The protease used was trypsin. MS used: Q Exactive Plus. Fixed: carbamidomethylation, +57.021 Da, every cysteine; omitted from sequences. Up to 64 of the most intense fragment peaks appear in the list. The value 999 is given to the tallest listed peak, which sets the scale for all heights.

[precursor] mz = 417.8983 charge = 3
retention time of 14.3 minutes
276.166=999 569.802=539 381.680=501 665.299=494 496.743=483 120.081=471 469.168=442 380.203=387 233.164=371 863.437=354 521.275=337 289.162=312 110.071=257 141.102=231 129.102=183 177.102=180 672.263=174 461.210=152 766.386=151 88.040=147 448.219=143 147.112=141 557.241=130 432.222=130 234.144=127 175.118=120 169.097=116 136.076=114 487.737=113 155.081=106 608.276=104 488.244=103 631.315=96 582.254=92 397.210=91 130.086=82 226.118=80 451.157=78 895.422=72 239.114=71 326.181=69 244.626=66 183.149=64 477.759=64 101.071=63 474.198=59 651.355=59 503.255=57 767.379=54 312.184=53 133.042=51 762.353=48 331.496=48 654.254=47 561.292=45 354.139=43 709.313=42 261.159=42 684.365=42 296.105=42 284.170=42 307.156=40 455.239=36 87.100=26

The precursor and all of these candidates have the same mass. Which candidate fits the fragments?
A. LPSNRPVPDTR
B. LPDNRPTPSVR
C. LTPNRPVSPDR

The peptide is LPSNRPVPDTR (A).

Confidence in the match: 99%
Interpreted peaks: Imm-D at 88.04, y(1) at 175.12, a(2) at 183.15, y(4) 2+ at 244.63, y(2) at 276.17, y(10) 3+ at 380.20, y(8) 2+ at 477.76, y(4) at 488.24, y(9) 2+ at 521.28, y(10)-NH3 2+ at 561.29, y(10) 2+ at 569.80, int(PSNRPV) at 651.36, y(6) at 684.37